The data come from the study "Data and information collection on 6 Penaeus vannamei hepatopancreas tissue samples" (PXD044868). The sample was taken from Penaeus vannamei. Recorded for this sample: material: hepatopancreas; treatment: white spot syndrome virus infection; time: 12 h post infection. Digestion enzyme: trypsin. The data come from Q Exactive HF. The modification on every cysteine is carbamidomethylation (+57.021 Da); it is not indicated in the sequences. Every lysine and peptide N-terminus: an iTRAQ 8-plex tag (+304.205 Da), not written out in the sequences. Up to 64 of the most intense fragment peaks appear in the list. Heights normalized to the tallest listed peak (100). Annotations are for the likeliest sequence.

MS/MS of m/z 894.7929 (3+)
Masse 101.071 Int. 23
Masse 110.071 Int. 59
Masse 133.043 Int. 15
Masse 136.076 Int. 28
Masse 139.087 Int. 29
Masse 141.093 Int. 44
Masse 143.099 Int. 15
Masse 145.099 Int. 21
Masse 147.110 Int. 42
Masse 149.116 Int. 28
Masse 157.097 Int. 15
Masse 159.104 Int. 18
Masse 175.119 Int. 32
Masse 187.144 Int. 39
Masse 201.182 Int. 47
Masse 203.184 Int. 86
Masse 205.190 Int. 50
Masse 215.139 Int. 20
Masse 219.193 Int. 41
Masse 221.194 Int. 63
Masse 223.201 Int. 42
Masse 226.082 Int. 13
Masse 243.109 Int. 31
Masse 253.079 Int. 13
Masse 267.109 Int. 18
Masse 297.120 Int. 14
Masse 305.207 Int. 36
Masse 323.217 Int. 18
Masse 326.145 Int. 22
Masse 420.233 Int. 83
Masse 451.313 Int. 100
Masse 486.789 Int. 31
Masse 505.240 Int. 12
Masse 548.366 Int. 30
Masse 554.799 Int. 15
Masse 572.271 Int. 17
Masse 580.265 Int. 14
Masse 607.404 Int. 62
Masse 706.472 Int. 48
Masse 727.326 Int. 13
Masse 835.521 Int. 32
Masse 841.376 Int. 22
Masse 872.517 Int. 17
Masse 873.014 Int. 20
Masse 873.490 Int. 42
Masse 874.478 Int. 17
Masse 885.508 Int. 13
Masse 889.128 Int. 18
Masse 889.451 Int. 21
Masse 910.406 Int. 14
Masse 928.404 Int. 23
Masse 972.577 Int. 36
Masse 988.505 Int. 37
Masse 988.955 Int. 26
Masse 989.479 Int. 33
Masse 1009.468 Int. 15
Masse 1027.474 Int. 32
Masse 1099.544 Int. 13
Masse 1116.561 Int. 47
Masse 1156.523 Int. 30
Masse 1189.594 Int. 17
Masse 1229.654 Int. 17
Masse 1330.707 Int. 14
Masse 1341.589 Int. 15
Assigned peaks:
101.071 → imm Q
110.071 → imm H
133.043 → imm C(cam)
420.233 → b1
451.313 → y1
486.789 → y6(2+)
580.265 → b2
607.404 → y3
706.472 → y4
727.326 → b3
835.521 → y5
841.376 → b4
889.128 → precursor-17(3+)
910.406 → b5-18
928.404 → b5
972.577 → y6
988.955 → b14(2+)
1009.468 → b6-18
1027.474 → b6
1156.523 → b7
1341.589 → b9
Match: DCFNSVEGQQLQHEVGVK
Conf.: confident
Chemical formula: C101[13C]14H184N32[15N]2O37S
Precursor error: -4.6 ppm
Cleavages seen: 13 of 17
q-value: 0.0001
Protein: Gamma-interferon-inducible lysosomal thiol reductase (C7M84_018780, A0A423SGN1)
Location: 139-156
Species: Penaeus vannamei
Peptide ends: one end was not made by the enzyme